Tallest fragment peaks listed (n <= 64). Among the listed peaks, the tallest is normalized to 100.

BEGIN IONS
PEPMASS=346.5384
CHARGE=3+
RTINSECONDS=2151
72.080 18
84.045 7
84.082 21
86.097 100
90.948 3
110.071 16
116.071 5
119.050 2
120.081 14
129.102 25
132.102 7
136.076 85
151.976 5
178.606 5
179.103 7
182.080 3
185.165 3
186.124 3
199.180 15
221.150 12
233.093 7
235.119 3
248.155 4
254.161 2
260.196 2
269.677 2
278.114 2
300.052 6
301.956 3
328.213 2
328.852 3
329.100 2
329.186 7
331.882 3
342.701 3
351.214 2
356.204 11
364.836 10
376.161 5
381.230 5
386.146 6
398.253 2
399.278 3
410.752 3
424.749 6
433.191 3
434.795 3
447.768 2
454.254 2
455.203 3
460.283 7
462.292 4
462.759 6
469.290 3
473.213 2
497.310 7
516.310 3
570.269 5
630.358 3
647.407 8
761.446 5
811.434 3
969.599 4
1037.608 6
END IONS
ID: LYNGKTTKL (99%)
Chemical formula: C47H80N12O14; Precursor mass error: +1.6 ppm; Species: Homo sapiens; Precursor neutral mass: 1036.593 Da; Order not shown by the fragments: G4-K5
Peak labels:
132.10 y1
260.20 y2
462.29 y4
647.41 y6
761.45 y7
381.23 y7²⁺
462.76 y8²⁺
454.25 y8-NH3²⁺
186.12 GK internal
278.11 YN internal
84.08 immonium K-NH3
86.10 immonium L/I
136.08 immonium Y

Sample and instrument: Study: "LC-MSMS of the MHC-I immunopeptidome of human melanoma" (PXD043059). Sample: Homo sapiens. Sample conditions: extract: MHC class I immunoprecipitated peptides. Digestion: none; peptides measured without protease treatment. MS used: orbitrap.